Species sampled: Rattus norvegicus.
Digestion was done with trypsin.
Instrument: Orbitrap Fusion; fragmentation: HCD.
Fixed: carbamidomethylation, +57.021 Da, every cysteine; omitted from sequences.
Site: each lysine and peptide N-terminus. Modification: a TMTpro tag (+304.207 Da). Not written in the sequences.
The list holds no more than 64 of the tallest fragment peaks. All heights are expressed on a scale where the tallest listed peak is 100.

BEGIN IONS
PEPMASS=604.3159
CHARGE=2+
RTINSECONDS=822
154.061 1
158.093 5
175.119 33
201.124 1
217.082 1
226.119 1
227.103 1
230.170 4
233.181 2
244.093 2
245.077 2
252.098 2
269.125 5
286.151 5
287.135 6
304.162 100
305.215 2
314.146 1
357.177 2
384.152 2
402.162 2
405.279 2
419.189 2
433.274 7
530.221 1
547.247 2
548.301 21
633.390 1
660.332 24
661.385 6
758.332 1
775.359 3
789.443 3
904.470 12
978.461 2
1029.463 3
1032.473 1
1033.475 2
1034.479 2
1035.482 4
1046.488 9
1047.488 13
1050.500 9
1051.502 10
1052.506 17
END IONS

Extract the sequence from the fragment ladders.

Precursor at m/z 604.3159 and 2+, hence neutral mass 1206.617 Da.

The y series goes from the C-terminus, and its starting value is water plus a proton (19.018):
y1 175.119: +156.101 = R
y2 304.162: +129.043 = E
y3 419.189: +115.027 = D
y4 547.247: +128.058 = Q
y5 660.332: +113.085 = L/I
y6 775.359: +115.027 = D
From the last y ion up to MH+: 432.27 = Q with the terminal +304.21

The b series is read from the N-terminus and starts from a proton (1.007):
b1 433.274: +432.267 = Q with the terminal +304.21
b2 548.301: +115.027 = D
b3 661.385: +113.084 = L/I
b4 789.443: +128.058 = Q
b5 904.470: +115.027 = D
Delta mass, final b ion to full peptide (MH+ minus water): 285.14 = a gap that fits E + R, or V + W (order open)

Sequence matched: QDLQDER (theoretical mass 1206.617 Da). These steps cannot tell L from I.

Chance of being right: 0.99
Annotation:
158.093  y_1-NH3+
175.119  y_1+
217.082  DE-CO internal
244.093  QD internal
245.077  DE internal
286.151  y_2-H2O+
287.135  y_2-NH3+
304.162  y_2+
305.215  cleaved tag
357.177  DLQ internal
402.162  y_3-NH3+
405.279  a_1+
419.189  y_3+
433.274  b_1+
530.221  y_4-NH3+
547.247  y_4+
548.301  b_2+
633.390  a_3+
660.332  y_5+
661.385  b_3+
758.332  y_6-NH3+
775.359  y_6+
789.443  b_4+
904.470  b_5+